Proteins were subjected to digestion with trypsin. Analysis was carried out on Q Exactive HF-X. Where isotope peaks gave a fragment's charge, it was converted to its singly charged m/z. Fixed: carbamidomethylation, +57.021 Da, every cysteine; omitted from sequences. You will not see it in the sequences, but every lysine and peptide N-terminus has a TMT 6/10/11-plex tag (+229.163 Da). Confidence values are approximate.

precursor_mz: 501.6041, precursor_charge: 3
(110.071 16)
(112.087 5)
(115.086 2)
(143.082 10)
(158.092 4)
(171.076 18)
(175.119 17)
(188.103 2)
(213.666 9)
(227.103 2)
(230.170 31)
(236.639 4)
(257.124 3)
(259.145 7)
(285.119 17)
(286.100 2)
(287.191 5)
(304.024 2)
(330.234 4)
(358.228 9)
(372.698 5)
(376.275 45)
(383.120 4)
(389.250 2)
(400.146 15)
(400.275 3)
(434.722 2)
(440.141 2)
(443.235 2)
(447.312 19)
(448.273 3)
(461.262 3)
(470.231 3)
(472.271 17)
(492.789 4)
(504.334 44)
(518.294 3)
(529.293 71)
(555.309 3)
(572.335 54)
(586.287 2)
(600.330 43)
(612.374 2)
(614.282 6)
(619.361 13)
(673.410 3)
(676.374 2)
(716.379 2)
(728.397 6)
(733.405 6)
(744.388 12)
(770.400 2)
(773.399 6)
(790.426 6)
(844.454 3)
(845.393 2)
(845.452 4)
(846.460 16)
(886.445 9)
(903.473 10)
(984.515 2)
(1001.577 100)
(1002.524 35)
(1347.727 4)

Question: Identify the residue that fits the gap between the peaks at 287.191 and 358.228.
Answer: The residue matching the gap of 71.037 is alanine (A), residue mass 71.037.

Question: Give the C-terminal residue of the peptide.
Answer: Lysine, written K.

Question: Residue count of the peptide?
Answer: Residues: 12.

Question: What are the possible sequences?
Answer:
1. GANGAP(+15.99)GNDGAK (0.90)

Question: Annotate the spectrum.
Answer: b4+ = 529.293, a5+ = 572.335, y1+ = 376.275, y3+ = 504.334, b5+ = 600.330, intact tag = 230.170, y2+ = 447.312, internal P(+15.99)G = 171.076, b3+ = 472.271, internal P(+15.99)GN = 285.119, internal P(+15.99)GND = 400.146, y4+ = 619.361, y7+ = 903.473, internal P(+15.99)G-CO = 143.082, y7-NH3+ = 886.445, b2+ = 358.228, y6+ = 790.426, y6-NH3+ = 773.399, y5+ = 733.405, b1+ = 287.191, a2+ = 330.234, y5-NH3+ = 716.379, b7+ = 770.400, y7-H2O++ = 443.235

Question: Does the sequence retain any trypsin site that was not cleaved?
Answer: The peptide contains none.